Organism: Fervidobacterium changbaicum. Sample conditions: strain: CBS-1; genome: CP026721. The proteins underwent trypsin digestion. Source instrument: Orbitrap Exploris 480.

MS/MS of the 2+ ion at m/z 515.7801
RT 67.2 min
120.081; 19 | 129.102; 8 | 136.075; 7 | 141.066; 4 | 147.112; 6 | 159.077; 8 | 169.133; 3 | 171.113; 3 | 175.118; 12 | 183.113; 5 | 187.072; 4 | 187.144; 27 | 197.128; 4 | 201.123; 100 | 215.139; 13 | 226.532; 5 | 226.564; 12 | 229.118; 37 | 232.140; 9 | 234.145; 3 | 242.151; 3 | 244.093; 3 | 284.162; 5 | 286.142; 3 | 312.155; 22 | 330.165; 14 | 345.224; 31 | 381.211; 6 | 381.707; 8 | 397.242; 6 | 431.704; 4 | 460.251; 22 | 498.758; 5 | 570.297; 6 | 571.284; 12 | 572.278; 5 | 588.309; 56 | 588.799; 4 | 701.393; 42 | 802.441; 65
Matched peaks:
201.123 a2+
802.441 y7+
588.309 y5+
701.393 y6+
229.118 b2+
345.224 y3+
187.144 internal LT-CO
312.155 b3-H2O+
460.251 y4+
330.165 b3+
215.139 internal LT
571.284 y5-NH3+
175.118 y1+
232.140 y2+
570.297 y5-H2O+
197.128 internal LT-H2O
286.142 y5-NH3++
244.093 internal QD
171.113 internal LG
242.151 internal LQ
Putative peptide: DLTLQDLGR
Match probability: 0.99
Modifications: none
Mass error: +0.2 ppm
Share of listed intensity explained: 79%
Protein's organism: Fervidobacterium changbaicum
Observed mass: 1029.546 Da
Stretches of unproven order: D1-L2